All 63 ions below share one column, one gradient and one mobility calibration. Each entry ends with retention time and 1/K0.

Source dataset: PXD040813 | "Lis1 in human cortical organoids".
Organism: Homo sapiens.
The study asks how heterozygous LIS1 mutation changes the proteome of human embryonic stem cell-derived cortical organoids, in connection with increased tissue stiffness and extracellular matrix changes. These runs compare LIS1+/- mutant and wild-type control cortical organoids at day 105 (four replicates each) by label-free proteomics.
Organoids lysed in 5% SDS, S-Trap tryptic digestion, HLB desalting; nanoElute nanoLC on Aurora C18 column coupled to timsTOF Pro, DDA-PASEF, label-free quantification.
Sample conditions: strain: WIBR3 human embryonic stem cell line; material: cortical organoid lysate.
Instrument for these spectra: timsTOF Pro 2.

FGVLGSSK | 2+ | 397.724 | 22.9 min | 0.706
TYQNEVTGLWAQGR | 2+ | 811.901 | 49.4 min | 1.023
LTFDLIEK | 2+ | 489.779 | 54.9 min | 0.800
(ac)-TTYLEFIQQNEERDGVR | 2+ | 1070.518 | 69.7 min | 1.214
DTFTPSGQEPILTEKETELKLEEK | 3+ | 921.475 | 53.1 min | 0.986
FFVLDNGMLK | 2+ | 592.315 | 64.0 min | 0.883
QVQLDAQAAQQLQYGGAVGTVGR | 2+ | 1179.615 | 54.5 min | 1.258
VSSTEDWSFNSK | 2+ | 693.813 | 34.1 min | 0.915
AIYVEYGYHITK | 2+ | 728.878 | 39.4 min | 0.991
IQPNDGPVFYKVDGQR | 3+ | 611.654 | 37.9 min | 0.869
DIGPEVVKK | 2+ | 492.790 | 16.9 min | 0.807
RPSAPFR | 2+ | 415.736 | 8.1 min | 0.753
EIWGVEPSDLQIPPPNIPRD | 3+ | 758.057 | 75.6 min | 0.856
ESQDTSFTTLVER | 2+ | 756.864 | 46.1 min | 0.988
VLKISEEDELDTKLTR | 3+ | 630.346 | 41.1 min | 0.877
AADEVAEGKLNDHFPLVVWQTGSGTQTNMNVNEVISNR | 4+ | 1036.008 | 69.8 min | 0.947
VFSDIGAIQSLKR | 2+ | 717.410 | 46.0 min | 1.030
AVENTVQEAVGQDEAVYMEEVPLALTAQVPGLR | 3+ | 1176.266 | 97.8 min | 1.066
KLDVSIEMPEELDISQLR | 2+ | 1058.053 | 71.6 min | 1.147
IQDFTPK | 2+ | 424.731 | 18.1 min | 0.762
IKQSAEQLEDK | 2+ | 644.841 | 8.7 min | 0.925
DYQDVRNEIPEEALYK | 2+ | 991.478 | 51.2 min | 1.106
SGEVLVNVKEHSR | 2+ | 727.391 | 13.0 min | 0.988
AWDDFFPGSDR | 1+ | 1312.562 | 60.8 min | 1.530
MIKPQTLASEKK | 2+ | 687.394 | 12.8 min | 0.954
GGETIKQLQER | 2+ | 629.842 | 13.0 min | 0.926
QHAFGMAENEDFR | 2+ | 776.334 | 31.6 min | 0.975
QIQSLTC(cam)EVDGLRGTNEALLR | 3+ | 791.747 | 57.6 min | 0.972
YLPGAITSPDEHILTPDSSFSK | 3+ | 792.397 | 58.7 min | 0.872
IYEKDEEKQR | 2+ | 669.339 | 1.1 min | 0.925
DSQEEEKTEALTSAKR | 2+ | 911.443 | 13.0 min | 1.056
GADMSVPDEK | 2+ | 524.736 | 17.9 min | 0.811
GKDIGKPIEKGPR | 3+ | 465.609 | 6.8 min | 0.736
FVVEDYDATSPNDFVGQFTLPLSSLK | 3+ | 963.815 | 95.1 min | 0.967
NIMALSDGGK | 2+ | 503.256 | 27.9 min | 0.804
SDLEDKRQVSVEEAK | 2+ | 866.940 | 14.3 min | 1.034
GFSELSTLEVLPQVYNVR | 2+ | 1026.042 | 80.2 min | 1.126
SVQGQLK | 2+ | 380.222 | 5.6 min | 0.707
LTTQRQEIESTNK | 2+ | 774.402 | 8.7 min | 0.997
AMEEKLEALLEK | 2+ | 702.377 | 53.3 min | 1.005
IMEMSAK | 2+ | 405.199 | 13.7 min | 0.733
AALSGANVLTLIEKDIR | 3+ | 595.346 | 75.2 min | 0.846
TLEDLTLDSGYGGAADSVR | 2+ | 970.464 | 56.4 min | 1.102
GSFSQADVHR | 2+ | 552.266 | 9.7 min | 0.863
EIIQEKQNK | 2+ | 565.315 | 52.7 min | 0.865
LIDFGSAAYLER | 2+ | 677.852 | 58.9 min | 0.932
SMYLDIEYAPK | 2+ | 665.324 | 54.6 min | 0.994
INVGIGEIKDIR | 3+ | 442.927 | 46.8 min | 0.750
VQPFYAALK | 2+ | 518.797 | 44.6 min | 0.871
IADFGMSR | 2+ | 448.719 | 28.8 min | 0.756
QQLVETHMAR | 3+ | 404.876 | 14.3 min | 0.715
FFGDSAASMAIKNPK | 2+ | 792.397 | 41.7 min | 1.099
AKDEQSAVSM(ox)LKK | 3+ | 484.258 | 8.5 min | 0.737
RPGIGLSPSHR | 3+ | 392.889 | 10.1 min | 0.722
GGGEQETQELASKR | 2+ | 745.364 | 10.1 min | 0.971
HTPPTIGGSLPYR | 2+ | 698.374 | 33.2 min | 0.935
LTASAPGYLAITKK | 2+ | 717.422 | 36.4 min | 1.035
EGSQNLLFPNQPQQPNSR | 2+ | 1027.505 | 43.6 min | 1.118
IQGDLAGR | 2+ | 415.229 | 4.3 min | 0.733
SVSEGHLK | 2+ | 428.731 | 3.5 min | 0.768
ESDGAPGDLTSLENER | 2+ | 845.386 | 42.4 min | 1.013
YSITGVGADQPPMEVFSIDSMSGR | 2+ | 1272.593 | 76.2 min | 1.241
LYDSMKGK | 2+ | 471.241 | 6.6 min | 0.801